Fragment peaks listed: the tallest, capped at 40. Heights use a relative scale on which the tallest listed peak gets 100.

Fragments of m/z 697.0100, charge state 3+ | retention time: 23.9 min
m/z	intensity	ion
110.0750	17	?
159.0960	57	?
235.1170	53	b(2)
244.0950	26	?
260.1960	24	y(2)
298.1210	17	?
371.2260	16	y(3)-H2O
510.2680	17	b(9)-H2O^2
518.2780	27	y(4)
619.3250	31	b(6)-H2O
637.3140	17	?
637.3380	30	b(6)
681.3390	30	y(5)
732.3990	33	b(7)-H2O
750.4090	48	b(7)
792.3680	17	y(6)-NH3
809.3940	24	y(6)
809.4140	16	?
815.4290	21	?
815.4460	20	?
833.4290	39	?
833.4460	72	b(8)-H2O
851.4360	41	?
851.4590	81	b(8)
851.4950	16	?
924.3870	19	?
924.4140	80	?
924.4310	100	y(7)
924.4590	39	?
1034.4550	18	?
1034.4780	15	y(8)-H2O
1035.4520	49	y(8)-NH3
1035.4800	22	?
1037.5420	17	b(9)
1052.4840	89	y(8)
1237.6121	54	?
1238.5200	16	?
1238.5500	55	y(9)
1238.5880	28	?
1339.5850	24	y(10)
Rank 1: HPSTLTLTWQDQYEELK
Est. probability: 99%
Not ruled out: none close
Modifications: none; Chemical formula: C94H141N23O31; Calculated mass: 2088.0164 Da; Explained intensity: 60%; Cleavages seen: 10 of 16; Protein match: Interleukin-21 receptor (IL21R, Q9HBE5); Location: 43-59; Precursor neutral mass: 2088.008 Da

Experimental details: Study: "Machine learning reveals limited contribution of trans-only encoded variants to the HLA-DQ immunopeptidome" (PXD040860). The sample comes from Homo sapiens. HLA-DQ affinity purification with SPVL3 antibody from cell pellets, acid elution, offline C18 RP-HPLC fractionation at pH 2 (2-min fractions), with iRT peptides added; nanoLC C18 gradient, TripleTOF 5600, positive mode IDA with CID. Sample details: run type: fraction series; strain: IHW09084; material: HLA-homozygous B lymphoblastoid cells; medium: RPMI with 15% fetal bovine serum and sodium pyruvate; extract: HLA-DQ-bound peptides (SPVL3 antibody affinity eluate); fraction: RP-HPLC fraction 23. There was no protease digestion in this experiment. The experiment used TripleTOF 5600 as its mass spectrometer.